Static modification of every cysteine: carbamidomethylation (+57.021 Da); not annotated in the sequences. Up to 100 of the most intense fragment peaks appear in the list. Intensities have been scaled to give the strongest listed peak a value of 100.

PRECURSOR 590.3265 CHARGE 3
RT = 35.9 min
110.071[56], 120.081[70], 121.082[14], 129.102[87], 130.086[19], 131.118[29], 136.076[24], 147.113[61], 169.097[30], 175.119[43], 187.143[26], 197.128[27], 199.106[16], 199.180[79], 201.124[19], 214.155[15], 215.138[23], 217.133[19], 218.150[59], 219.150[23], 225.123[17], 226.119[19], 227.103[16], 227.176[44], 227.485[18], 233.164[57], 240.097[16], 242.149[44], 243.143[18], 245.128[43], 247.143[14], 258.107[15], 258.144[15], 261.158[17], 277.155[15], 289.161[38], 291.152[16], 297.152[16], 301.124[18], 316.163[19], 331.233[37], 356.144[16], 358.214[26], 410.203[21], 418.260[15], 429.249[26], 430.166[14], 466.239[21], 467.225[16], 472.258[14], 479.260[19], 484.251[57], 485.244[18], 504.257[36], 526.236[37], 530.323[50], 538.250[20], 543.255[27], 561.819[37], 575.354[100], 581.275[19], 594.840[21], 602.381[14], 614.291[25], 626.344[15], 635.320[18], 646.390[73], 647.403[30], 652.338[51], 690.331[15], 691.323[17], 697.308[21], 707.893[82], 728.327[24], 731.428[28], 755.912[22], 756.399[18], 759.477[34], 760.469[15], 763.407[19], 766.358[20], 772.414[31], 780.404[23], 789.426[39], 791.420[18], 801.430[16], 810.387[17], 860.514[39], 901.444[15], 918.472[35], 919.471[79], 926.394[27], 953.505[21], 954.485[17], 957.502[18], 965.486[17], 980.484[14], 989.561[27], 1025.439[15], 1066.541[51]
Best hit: KNPGSPAQETLAPFIAK
Chance of being right: 99%
Other candidates: none
PTMs: none; Calculated mass: 1767.9519 Da; Mass error: +3.2 ppm; Bond coverage: 12 of 16; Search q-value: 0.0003; From protein: Zinc finger protein 185 with LIM domain (ZNF185, A0A3Q1MPD6); Residues: 202-218; Species: Bos taurus; Observed mass: 1767.958 Da; Residues whose order the peaks leave open: K1-N2, P3-S5, P13-F14
Fragment matches:
575.35	y5
129.10	y1-18
646.39	y6
120.08	imm(F)
147.11	y1
218.15	y2
484.25	b5
652.34	b7
860.51	y8
331.23	y3
759.48	y7
989.56	y9
429.25	int LAPF
358.21	int PFI
780.40	b8
594.84	y11^2
466.24	b5-18
410.20	int PGSPA
201.12	y2-17
316.16	int APF
130.09	y1-17
226.12	b2-17
243.14	b2
635.32	b7-17
467.23	b5-17
291.15	b6^2
121.08	imm(F)+i

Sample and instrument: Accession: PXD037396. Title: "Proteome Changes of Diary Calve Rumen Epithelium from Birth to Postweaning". The sample is from Bos taurus. Conditions of this sample: strain: Holstein; material: rumen epithelium. The protease here was trypsin. Spectra were recorded on Q Exactive HF using HCD fragmentation.